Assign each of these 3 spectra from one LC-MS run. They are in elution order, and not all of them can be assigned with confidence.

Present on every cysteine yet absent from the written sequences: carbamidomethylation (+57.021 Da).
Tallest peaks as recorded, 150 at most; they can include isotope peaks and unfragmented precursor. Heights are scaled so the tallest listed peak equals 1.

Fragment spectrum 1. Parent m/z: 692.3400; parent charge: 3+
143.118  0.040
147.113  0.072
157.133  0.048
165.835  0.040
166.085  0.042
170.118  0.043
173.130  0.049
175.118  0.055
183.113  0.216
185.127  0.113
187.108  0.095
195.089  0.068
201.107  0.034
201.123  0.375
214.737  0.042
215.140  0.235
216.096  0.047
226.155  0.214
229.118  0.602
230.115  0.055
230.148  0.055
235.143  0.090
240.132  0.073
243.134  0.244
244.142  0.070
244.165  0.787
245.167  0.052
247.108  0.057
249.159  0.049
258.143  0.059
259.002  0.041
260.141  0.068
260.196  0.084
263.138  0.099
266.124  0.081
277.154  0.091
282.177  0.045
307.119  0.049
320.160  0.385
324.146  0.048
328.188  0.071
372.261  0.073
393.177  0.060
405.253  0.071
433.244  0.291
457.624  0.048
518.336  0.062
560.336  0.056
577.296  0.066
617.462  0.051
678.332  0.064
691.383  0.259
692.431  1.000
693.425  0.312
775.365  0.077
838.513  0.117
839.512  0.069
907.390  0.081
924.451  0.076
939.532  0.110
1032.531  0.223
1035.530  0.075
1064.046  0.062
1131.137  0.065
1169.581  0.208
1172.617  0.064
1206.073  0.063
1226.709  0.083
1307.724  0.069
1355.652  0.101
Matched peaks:
147.113: y(1) +K
244.165: y(2) +P
372.261: y(3) +K
560.336: y(5) +ST
1032.531: y(9)
1169.581: y(10) +H
1355.652: y(11) +W
678.332: y(11)++
229.118: b(2) +LD
328.188: b(3) +V
226.155: y(2)-H2O
201.123: a(2)
393.177: internal YTQ
245.167: y(2) iso1
Likeliest peptide: LDVYTQWHQ[+0.9840]QSQSTKPK, low, 45% or LDVYTQWHQQSQ[+0.9840]STKPK, very low, 25% or LDVYTQWHQQ[+0.9840]SQSTKPK, very low, 20%
Too few site-determining ions to place the modification firmly.

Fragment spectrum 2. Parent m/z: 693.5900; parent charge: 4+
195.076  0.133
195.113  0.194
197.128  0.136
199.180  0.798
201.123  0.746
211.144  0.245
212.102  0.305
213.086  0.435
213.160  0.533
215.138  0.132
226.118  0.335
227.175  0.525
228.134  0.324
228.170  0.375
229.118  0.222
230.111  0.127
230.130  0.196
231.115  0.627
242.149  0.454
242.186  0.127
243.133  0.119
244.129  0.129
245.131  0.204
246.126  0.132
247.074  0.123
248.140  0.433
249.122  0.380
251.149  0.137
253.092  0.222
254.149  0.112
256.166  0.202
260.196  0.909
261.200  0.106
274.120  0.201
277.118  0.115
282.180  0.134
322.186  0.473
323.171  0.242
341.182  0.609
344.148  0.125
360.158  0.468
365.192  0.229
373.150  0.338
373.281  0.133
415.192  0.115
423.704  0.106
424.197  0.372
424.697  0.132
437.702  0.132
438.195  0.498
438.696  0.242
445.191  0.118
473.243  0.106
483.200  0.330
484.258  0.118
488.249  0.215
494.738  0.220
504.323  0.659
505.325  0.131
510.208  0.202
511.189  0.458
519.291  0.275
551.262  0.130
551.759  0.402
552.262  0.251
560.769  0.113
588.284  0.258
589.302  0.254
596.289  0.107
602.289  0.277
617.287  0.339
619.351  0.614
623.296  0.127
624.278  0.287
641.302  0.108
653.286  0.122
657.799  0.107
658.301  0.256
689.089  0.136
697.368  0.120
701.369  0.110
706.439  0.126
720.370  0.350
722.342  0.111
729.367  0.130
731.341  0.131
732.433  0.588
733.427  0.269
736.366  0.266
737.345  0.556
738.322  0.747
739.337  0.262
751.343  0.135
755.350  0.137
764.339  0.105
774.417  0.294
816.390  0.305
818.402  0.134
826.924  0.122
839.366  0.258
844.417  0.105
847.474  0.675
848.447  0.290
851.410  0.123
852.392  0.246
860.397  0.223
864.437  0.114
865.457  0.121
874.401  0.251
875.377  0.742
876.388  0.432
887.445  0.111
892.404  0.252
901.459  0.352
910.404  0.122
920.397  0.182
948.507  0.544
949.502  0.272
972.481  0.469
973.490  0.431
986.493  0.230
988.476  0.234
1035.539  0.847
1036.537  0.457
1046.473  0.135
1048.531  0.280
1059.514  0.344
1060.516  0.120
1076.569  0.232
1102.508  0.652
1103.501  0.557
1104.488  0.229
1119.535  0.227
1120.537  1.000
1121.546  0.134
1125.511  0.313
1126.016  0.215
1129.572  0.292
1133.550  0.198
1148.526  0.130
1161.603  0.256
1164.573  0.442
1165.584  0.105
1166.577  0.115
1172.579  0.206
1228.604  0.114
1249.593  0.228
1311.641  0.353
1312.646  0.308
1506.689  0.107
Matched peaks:
260.196: y(2) +IK
373.281: y(3) +L
504.323: y(4) +M
619.351: y(5) +D
732.433: y(6) +L
847.474: y(7) +D
948.507: y(8) +T
1035.539: y(9) +S
1164.573: y(10) +E
1311.641: y(11) +F
720.370: y(12)++ +K
589.302: y(15)+++ +NPD
641.302: b(5)
755.350: b(6) +N
892.404: b(7) +H
1119.535: b(9) +LN
242.186: y(2)-H2O
373.150: b(3)-H2O
510.208: b(4)-H2O
511.189: b(4)-NH3
623.296: b(5)-H2O
624.278: b(5)-NH3
737.345: b(6)-H2O
738.322: b(6)-NH3
874.401: b(7)-H2O
875.377: b(7)-NH3
437.702: b(7)-H2O++
438.195: b(7)-NH3++
988.476: b(8)-NH3
494.738: b(8)-NH3++
1102.508: b(9)-NH3
551.262: b(9)-H2O++
551.759: b(9)-NH3++
657.799: b(11)-NH3++
1125.511: b(19)-NH3++
248.140: a(2)
689.089: precursor-NH3++++
199.180: internal LI-CO
201.123: internal DL-CO
212.102: internal NP
213.086: internal PD
227.175: internal LI
228.134: internal LN
229.118: internal DL
244.129: internal DK
245.131: internal ML
247.074: internal DM
249.122: internal FE-CO
251.149: internal HL
253.092: internal DH
277.118: internal FE
341.182: internal PDK
344.148: internal DLD
360.158: internal LDM
365.192: internal HLN
445.191: internal TDLD
473.243: internal LDML
488.249: internal PDKF
261.200: y(2) iso1
438.696: b(7)-NH3++ iso1
505.325: y(4) iso1
552.262: b(9)-NH3++ iso1
658.301: b(11)-NH3++ iso1
949.502: y(8) iso1
1036.537: y(9) iso1
1120.537: b(9) iso1
1121.546: b(9) iso2
1126.016: b(19)-NH3++ iso1
1165.584: y(10) iso1
1312.646: y(11) iso1
Likeliest peptide: QFDHLNHLNPDKFESTDLDMLIK isolated at M+1, moderate, 70% or QFDHLNHLN[+0.9840]PDKFESTDLDMLIK, very low, 20%
The 1 Da shift has two readings: isotope or deamidation.

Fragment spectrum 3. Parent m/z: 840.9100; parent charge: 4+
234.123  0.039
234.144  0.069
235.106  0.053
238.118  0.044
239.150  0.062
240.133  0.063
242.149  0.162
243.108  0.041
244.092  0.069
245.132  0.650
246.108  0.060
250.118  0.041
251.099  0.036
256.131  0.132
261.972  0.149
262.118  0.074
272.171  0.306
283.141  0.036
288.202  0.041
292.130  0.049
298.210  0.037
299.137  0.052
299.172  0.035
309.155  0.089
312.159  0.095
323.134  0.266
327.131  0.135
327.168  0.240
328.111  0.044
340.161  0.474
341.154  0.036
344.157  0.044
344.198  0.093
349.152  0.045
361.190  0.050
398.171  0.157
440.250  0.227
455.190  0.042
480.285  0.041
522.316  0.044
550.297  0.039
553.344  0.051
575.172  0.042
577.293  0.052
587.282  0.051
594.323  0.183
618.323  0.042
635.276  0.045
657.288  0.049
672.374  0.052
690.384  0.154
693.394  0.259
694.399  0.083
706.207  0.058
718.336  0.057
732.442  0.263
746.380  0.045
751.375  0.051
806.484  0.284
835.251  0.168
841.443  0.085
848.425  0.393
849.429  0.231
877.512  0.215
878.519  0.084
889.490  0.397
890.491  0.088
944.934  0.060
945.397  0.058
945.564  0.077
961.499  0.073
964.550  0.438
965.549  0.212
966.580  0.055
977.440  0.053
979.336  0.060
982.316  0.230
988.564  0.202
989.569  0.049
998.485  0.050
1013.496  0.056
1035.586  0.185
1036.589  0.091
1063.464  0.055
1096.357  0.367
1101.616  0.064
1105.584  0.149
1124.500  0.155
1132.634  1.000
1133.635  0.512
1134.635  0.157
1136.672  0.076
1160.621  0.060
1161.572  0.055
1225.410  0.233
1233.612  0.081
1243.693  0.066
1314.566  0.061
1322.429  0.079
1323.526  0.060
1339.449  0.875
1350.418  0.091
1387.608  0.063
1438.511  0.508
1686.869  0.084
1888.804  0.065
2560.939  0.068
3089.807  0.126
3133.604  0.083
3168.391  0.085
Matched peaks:
234.144: y(2) +SK
480.285: y(4) +FV
594.323: y(5) +N
693.394: y(6) +V
806.484: y(7) +I
877.512: y(8) +A
964.550: y(9) +S
1035.586: y(10) +A
1132.634: y(11) +P
718.336: b(7)
1063.464: b(10) +NAC
657.288: b(12)++ +HL
944.934: b(17)++
577.293: y(5)-NH3
1243.693: y(12)-NH3
239.150: b(2)-H2O
240.133: b(2)-NH3
238.118: internal PAS-H2O
246.108: internal GST
256.131: internal PAS
327.168: internal PASA
361.190: internal VNF
440.250: internal PASAI
694.399: y(6) iso1
878.519: y(8) iso1
965.549: y(9) iso1
1036.589: y(10) iso1
1133.635: y(11) iso1
1134.635: y(11) iso2
Likeliest peptide: KQGSTTDNACHLFAELDPN[+0.9840]QPASAIVNFVSK, very low, 35% or KQGSTTDNACHLFAELDPNQPASAIVNFVSK isolated at M+1, very low, 30% or KQGSTTDNACHLFAELDPNQ[+0.9840]PASAIVNFVSK, very low, 25%

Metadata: The biological source of the sample is Homo sapiens. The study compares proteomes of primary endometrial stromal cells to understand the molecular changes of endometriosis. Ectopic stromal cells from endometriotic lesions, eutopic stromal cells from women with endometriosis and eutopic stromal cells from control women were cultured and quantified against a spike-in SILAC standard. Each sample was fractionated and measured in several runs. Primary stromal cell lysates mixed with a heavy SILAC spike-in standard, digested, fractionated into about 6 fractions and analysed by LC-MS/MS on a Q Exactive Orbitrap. Experimental condition: method: SILAC spike-in standard, Q Exactive LC-MS/MS. The digesting enzyme was trypsin. MS2 fragmentation method: HCD.